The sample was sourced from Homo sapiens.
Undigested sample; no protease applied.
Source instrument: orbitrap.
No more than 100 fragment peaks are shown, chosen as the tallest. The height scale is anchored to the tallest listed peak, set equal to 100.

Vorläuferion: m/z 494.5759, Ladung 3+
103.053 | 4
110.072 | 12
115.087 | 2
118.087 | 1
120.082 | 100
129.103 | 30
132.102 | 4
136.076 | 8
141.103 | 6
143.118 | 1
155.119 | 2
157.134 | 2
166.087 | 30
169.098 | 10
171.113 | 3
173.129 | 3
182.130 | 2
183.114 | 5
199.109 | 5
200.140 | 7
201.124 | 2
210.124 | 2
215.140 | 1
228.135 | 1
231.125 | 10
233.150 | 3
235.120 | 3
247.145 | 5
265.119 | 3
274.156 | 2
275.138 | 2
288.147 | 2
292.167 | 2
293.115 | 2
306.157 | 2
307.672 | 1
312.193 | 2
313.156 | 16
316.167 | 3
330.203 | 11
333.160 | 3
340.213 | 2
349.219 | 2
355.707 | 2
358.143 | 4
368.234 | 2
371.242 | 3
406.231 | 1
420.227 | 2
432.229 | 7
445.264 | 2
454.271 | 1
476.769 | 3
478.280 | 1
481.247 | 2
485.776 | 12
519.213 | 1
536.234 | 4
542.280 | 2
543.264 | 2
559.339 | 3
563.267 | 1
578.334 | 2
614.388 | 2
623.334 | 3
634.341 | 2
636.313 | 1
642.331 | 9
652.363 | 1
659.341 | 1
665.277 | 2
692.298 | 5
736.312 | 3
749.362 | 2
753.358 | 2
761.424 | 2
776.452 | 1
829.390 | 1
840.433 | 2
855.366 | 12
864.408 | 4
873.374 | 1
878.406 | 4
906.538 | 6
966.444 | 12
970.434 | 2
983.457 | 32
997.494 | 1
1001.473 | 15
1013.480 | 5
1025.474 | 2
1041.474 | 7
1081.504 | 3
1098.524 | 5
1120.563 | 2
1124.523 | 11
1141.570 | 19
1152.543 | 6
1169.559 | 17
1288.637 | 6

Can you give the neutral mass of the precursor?
Computed: 1480.706 Da. Method: (m/z − 1.00728) × 3.

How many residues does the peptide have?
The peptide is 12 residues long.

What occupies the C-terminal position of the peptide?
Phenylalanine (F).

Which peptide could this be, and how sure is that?
* KYEDEAKHPAFF [0.99]

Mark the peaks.
166.087: y1; 313.156: y2; 481.247: y4; 292.167: b2; 536.234: b4; 665.277: b5; 736.312: b6; 864.408: b7; 1001.473: b8; 1098.524: b9; 1169.559: b10; 274.156: b2-H2O; 275.138: b2-NH3; 519.213: b4-NH3; 983.457: b8-H2O; 1081.504: b9-NH3; 1152.543: b10-NH3; 1141.570: a10; 141.103: int PA-CO; 169.098: int PA; 200.140: int AK; 235.120: int HP; 265.119: int YE-CO; 293.115: int YE; 306.157: int HPA; 316.167: int PAF; 110.072: imm H; 120.082: imm F; 136.076: imm Y

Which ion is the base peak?
The signal at m/z 120.082 is annotated imm F: the immonium ion of phenylalanine.

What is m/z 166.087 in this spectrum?
The signal at m/z 166.087 corresponds to y1, namely the last residue (F), charge 1+.

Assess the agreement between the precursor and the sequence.
Referenced to the computed m/z of 494.5735, the error is +4.8 ppm.